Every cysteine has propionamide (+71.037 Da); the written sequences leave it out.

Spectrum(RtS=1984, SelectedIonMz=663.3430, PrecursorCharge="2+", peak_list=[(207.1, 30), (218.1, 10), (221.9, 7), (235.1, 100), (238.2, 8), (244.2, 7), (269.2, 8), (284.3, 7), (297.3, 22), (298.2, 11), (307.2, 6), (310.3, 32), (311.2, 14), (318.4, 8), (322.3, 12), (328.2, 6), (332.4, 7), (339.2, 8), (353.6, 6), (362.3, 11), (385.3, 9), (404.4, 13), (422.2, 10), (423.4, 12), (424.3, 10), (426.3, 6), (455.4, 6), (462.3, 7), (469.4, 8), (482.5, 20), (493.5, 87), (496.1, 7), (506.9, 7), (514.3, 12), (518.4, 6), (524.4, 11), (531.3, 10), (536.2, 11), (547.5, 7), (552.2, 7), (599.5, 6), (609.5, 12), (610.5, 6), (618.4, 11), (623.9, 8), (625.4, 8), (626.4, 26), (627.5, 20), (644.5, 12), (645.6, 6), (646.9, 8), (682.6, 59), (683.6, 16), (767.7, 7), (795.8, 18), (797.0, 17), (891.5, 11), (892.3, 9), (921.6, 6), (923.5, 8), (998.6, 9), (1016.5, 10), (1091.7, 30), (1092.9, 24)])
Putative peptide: M(+15.99)SPAQLGTTIYK (confidence 99%)
PTMs: oxidation on M1
Chemical formula: C58H96N14O19S
Calculated monoisotopic mass: 1324.6697 Da
Precursor error: +1.3 ppm
Bond coverage: 9 of 11
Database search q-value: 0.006
From protein: Succinate--CoA ligase [ADP/GDP-forming] subunit alpha, mitochondrial (Suclg1, Q9WUM5)
Location: 327-338
Organism: Mus musculus
Observed mass: 1324.671 Da
Order not shown by the fragments: M1-S2, Y11-K12
Marked peaks: a2 207.1 | b2 235.1 | y2 310.3 | b3 332.4 | b4-H2O 385.3 | y3 423.4 | b5-NH3 514.3 | y4 524.4 | b5 531.3 | y5 625.4 | b6-H2O 626.4 | b6 644.5 | b6 isotope 645.6 | y6 682.6 | y7 795.8 | y8 923.5 | b10-H2O 998.6 | b10 1016.5 | y10 1091.7 | y10 isotope 1092.9

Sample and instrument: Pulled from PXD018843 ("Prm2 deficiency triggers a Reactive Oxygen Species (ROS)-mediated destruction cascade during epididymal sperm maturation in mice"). The material is from Mus musculus. The protein sample was treated with trypsin for digestion. Fragmentation by CID; spectra measured on LTQ Orbitrap Elite. MS2 resolution: low (0.5 m/z tolerance).